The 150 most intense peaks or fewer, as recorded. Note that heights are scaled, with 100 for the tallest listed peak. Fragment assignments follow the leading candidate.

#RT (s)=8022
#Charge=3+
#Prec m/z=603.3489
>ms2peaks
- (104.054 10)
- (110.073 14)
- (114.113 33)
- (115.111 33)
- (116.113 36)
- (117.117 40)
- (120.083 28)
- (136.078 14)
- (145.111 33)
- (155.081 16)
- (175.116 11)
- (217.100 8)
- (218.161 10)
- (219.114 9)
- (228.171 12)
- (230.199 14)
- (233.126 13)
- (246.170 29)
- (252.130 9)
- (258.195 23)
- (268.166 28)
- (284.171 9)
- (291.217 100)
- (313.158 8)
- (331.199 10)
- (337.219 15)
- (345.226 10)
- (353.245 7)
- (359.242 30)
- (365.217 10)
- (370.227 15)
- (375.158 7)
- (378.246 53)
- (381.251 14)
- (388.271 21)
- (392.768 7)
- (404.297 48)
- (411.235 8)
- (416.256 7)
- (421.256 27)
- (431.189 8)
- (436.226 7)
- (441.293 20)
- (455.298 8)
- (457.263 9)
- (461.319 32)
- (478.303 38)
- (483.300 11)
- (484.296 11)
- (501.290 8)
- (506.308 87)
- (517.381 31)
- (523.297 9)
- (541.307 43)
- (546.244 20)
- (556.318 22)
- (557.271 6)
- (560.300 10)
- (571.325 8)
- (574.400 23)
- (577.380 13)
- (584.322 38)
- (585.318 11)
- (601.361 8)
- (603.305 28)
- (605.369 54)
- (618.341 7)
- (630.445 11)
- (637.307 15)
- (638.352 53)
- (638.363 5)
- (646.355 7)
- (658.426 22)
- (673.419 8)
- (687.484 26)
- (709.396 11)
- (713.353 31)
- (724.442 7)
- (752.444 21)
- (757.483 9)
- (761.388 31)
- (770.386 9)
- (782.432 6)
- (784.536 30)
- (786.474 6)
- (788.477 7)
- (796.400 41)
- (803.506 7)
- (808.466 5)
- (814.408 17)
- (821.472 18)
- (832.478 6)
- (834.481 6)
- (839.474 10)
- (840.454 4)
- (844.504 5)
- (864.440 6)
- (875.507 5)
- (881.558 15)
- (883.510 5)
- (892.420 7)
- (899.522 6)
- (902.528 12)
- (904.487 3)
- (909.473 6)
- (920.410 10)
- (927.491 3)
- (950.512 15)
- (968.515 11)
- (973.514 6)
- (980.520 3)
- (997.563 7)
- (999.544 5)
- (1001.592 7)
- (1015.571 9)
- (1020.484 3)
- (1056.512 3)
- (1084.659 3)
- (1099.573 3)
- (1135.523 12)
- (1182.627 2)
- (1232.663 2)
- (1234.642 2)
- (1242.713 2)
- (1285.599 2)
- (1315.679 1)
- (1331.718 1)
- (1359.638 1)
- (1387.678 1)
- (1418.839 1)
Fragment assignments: 291.217 is y1 | 404.297 is y2 | 796.400 is b5-H2O | 117.117 is reporter | 478.303 is internal PPGIL | 584.322 is b3 | 116.113 is reporter | 114.113 is reporter | 115.111 is reporter | 713.353 is b4 | 517.381 is y3 | 784.536 is y6 | 268.166 is internal PGI | 421.256 is b2 | 687.484 is y5 | 258.195 is b1 | 556.318 is a3 | 441.293 is y7++ | 814.408 is b5 | 136.078 is imm(Y) | 230.199 is a1 | 381.251 is internal PGIL | 365.217 is internal LPPG | 392.768 is y6++ | 909.473 is b6-H2O | 927.491 is b6
Potential peptides:
  [iTRAQ4plex]-IYYETLPPGILIK[iTRAQ4plex] [probable, 90%]
Modifications: an iTRAQ 4-plex tag on the N-terminus and an iTRAQ 4-plex tag on K13
Chemical formula: C83[13C]6H142N16[15N]2O21
Theoretical neutral mass: 1807.0739 Da
Precursor mass error: -27.1 ppm
Explained intensity: 36%
Measured neutral mass: 1807.025 Da
Order not shown by the fragments: G9-I10
Probably co-isolated: [iTRAQ4plex]-TLFVFSEMAPYSK[iTRAQ4plex] (3+, m/z 603.32): 359.242 is b2 | 378.246 is y2 | 506.308 is b3 | 541.307 is y3 | 638.363 is y4 | 709.396 is y5 | 752.444 is b5 | 839.474 is b6 | 968.515 is b7 | 1056.512 is y8

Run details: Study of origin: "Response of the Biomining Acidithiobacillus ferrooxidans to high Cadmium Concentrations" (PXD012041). The biological source of the sample is Acidithiobacillus ferrooxidans ATCC 53993. Experimental condition: strain: ATCC 53993; material: cells; itraq mix: control (114), adapted to 100 mM CdSO4 (115), 60 min shock in 75 mM CdSO4 (116). Digestion was done with trypsin. Measurements were performed with TripleTOF 5600 as the instrument.